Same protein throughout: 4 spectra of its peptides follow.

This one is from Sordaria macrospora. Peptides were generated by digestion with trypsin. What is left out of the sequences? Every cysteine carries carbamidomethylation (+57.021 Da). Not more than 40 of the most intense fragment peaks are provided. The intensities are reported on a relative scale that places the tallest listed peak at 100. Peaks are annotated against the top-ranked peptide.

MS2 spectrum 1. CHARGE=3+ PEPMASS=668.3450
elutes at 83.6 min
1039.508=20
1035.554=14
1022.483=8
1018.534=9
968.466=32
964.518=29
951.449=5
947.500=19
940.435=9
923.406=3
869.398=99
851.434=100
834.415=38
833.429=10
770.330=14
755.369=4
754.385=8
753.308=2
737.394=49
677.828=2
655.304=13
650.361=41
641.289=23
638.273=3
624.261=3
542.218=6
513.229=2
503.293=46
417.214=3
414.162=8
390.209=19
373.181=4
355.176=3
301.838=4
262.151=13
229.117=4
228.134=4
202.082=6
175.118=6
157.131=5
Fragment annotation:
175.118  y(1)
202.082  internal SN
228.134  internal LN
229.117  internal ID
262.151  y(2)
373.181  y(3)-NH3
390.209  y(3)
414.162  internal PSND
417.214  y(7)-H2O++
503.293  y(4)
513.229  b(5)
542.218  internal PSNDQ
624.261  b(6)-NH3
641.289  b(6)
650.361  y(5)
655.304  internal PSNDQI
737.394  y(6)
833.429  y(7)-H2O
834.415  y(7)-NH3
851.434  y(7)
869.398  b(8)
947.500  y(8)-NH3
951.449  b(9)-NH3
964.518  y(8)
968.466  b(9)
1018.534  y(9)-NH3
1022.483  b(10)-NH3
1035.554  y(9)
1039.508  b(10)
ID: VPSNDQIDVALNSFLQSR
Match probability: 99%

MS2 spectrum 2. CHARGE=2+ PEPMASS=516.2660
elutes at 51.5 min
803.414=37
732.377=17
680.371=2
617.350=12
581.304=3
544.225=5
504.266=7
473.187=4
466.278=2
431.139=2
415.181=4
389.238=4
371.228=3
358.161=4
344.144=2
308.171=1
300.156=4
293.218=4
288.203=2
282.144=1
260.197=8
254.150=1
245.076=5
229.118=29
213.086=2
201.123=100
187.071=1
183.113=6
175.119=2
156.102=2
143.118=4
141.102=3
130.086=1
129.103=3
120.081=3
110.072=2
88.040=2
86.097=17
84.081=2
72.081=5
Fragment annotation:
84.081  Imm-K-NH3
86.097  Imm-L/I
88.040  a(1)
129.103  y(1)-H2O
130.086  y(1)-NH3
187.071  internal AD
201.123  a(2)
229.118  b(2)
245.076  internal DE
260.197  y(2)
282.144  b(3)-H2O
300.156  b(3)
344.144  internal DID
358.161  internal IDE
371.228  y(3)-H2O
389.238  y(3)
415.181  b(4)
473.187  internal DIDE
504.266  y(4)
617.350  y(5)
732.377  y(6)
803.414  y(7)
ID: DLADIDELK
Match probability: 99%
Likely also present: AVHKELPDLTEFVDKYR (4+, m/z 515.78): y(1) 175.119, b(3) 308.171, y(3) 466.278, y(4) 581.304, y(5) 680.371

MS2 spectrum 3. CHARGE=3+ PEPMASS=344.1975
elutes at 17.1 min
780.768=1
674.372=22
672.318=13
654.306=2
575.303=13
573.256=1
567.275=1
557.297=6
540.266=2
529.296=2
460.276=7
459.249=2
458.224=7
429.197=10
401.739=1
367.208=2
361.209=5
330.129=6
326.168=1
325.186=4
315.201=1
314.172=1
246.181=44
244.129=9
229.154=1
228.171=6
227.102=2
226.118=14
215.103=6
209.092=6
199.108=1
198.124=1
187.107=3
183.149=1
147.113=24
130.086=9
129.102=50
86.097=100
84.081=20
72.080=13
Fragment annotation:
72.080  Imm-V
84.081  Imm-K-NH3
86.097  Imm-L/I
129.102  y(1)-H2O
130.086  y(1)-NH3
147.113  y(1)
187.107  internal VD-CO
215.103  internal VD
228.171  y(2)-H2O
229.154  y(2)-NH3
244.129  internal DK
246.181  y(2)
314.172  internal VDV
330.129  internal DVD
361.209  y(3)
401.739  y(7)++
429.197  internal VDVD
458.224  internal DKVD
459.249  y(8)++
460.276  y(4)
557.297  y(5)-H2O
575.303  y(5)
674.372  y(6)
ID: IDKVDVDVK
Match probability: 99%

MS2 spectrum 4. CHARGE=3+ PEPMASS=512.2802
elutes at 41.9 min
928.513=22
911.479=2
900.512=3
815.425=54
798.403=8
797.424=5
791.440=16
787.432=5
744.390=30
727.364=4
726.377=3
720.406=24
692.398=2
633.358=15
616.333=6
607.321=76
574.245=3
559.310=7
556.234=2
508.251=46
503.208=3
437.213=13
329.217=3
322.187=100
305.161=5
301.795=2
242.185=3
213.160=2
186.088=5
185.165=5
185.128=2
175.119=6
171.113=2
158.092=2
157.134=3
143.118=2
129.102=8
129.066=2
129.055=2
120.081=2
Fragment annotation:
120.081  Imm-F
143.118  internal VA-CO
157.134  internal AL-CO
158.092  y(1)-NH3
171.113  internal VA
175.119  y(1)
185.128  internal AL
185.165  internal LV-CO
186.088  internal GQ
213.160  internal LV
242.185  b(2)
305.161  y(2)-NH3
322.187  y(2)
329.217  b(3)
437.213  y(3)
508.251  y(4)
559.310  b(5)
607.321  y(5)
616.333  b(6)
720.406  y(6)
726.377  b(7)-H2O
727.364  b(7)-NH3
744.390  b(7)
787.432  a(8)
791.440  y(7)
797.424  b(8)-H2O
798.403  b(8)-NH3
815.425  b(8)
900.512  a(9)
911.479  b(9)-NH3
928.513  b(9)
ID: KLSTEGQALVADFR
Match probability: 99%

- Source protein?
  DNA ligase (SMACR_00082, A0A8S8ZKB7).